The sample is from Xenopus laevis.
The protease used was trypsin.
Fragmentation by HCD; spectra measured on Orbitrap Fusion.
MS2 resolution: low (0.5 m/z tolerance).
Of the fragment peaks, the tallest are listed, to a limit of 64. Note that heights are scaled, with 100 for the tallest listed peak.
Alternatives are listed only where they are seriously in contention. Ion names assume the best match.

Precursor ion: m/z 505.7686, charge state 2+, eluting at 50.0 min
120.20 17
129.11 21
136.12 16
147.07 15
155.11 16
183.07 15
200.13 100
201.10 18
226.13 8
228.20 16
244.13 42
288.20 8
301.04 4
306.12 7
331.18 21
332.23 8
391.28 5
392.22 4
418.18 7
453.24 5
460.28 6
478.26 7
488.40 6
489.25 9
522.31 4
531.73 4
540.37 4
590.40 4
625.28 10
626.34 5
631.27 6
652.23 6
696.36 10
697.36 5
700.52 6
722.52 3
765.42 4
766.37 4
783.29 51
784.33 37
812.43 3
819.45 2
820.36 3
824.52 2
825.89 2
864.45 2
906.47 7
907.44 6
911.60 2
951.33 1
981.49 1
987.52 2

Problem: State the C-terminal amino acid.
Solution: K = lysine.

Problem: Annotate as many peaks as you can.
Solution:
  120.20 immonium F
  129.11 y1-H2O
  147.07 y1
  200.13 a2
  226.13 y2-H2O
  228.20 b2
  244.13 y2
  331.18 y3
  460.28 y4-H2O
  478.26 y4
  625.28 y5
  696.36 y6
  697.36 y6 isotope
  765.42 y7-H2O
  766.37 y7-NH3
  783.29 y7
  864.45 b8

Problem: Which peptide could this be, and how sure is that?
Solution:
#1 NISAFFSPK (almost certain)

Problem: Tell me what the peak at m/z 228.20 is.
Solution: The signal at m/z 228.20 corresponds to b2, namely the first 2 residues (NI), charge 1+.